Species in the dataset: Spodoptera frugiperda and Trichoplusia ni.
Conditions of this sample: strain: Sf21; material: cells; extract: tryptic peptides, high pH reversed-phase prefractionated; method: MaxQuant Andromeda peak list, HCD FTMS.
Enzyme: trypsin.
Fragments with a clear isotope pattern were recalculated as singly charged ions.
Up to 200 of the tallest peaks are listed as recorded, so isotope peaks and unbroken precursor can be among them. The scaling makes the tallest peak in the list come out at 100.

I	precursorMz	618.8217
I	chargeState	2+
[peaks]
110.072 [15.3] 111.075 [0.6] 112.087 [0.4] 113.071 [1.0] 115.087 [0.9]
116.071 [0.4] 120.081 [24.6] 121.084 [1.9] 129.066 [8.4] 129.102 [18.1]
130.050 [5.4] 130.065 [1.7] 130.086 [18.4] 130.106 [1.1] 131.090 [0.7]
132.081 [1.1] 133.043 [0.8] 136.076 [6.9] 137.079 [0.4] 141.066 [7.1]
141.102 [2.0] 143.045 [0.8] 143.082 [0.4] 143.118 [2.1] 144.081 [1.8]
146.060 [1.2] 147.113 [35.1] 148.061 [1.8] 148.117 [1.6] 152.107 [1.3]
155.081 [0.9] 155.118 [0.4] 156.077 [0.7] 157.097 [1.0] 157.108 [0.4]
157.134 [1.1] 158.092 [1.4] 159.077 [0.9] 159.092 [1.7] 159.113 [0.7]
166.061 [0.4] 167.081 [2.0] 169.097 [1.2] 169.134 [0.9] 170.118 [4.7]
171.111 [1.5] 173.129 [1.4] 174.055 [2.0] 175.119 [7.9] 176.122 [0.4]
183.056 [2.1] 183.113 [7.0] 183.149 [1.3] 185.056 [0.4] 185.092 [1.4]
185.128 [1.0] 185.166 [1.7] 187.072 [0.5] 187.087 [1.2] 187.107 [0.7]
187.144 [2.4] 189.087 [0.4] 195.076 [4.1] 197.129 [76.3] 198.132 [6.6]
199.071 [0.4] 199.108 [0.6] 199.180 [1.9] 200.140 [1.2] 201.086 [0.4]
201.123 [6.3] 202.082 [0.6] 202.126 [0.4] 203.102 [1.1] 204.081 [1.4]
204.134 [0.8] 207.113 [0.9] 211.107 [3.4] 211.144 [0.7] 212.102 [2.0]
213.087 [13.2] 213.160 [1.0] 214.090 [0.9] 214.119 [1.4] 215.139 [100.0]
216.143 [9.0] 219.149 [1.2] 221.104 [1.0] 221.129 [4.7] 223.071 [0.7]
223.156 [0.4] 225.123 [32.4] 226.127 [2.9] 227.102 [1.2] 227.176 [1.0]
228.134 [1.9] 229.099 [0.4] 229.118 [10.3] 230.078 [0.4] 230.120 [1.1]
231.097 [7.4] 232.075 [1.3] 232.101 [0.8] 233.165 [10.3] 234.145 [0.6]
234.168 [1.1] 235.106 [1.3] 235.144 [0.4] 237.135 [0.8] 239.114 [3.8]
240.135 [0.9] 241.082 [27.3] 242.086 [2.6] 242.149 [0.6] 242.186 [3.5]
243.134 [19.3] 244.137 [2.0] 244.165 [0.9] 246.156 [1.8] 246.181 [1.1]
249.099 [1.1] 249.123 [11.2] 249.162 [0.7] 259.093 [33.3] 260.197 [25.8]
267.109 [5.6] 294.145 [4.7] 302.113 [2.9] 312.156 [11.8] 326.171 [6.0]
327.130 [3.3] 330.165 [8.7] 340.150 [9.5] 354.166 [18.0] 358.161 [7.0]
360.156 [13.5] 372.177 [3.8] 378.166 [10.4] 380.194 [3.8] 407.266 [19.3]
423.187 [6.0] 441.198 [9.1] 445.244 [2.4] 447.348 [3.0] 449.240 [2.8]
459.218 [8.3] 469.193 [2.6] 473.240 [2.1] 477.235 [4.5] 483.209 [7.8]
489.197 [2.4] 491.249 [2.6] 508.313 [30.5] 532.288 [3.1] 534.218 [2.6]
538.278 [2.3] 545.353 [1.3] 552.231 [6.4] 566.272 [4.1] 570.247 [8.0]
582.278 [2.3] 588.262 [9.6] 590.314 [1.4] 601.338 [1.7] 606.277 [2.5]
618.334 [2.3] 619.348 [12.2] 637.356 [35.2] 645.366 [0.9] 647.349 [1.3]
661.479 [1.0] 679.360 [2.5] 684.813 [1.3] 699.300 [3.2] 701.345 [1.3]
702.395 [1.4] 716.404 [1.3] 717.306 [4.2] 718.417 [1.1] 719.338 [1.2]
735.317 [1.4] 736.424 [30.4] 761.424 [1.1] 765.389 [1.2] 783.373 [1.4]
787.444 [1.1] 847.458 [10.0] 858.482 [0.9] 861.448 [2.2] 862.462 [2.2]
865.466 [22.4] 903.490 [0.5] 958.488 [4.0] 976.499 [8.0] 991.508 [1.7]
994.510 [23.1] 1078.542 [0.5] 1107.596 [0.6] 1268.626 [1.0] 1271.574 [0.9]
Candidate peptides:
1. ELEEVETFIK 99%
Calculated mass: 1235.6285 Da
Bonds covered: 9 of 9
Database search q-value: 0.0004
Residues whose order the peaks leave open: none
Assigned peaks: imm(F) at 120.081 | imm(F) M+1 at 121.084 | y(1)-H2O at 129.102 | y(1)-NH3 at 130.086 | y(1)-NH3 M+1 at 131.090 | y(1) at 147.113 | y(1) M+1 at 148.117 | int. EV-CO at 201.123 | int. EV-CO M+1 at 202.126 | int. ET-CO at 203.102 | int. EV-H2O at 211.107 | int. ET-H2O at 213.087 | int. ET-H2O M+1 at 214.090 | a(2) at 215.139 | a(2) M+1 at 216.143 | int. TF-CO at 221.129 | b(2)-H2O at 225.123 | b(2)-H2O M+1 at 226.127 | int. EV at 229.118 | int. EV M+1 at 230.120 | int. ET at 231.097 | int. ET M+1 at 232.101 | int. EE-H2O at 241.082 | int. EE-H2O M+1 at 242.086 | y(2)-H2O at 242.186 | b(2) at 243.134 | b(2) M+1 at 244.137 | int. TF at 249.123 | int. EE at 259.093 | y(2) at 260.197 | int. VET-H2O at 312.156 | int. VET at 330.165 | int. EEV-H2O at 340.150 | b(3)-H2O at 354.166 | int. EEV at 358.161 | int. ETF-H2O at 360.156 | b(3) at 372.177 | int. ETF at 378.166 | y(3) at 407.266 | int. VETF at 477.235 | b(4)-H2O at 483.209 | int. ETFI at 491.249 | y(4) at 508.313 | b(5)-H2O at 582.278 | y(5) at 637.356 | y(6)-H2O at 718.417 | y(6) at 736.424 | y(7)-H2O at 847.458 | y(7) at 865.466 | y(8)-H2O at 976.499 | y(8) at 994.510 | y(9) at 1107.596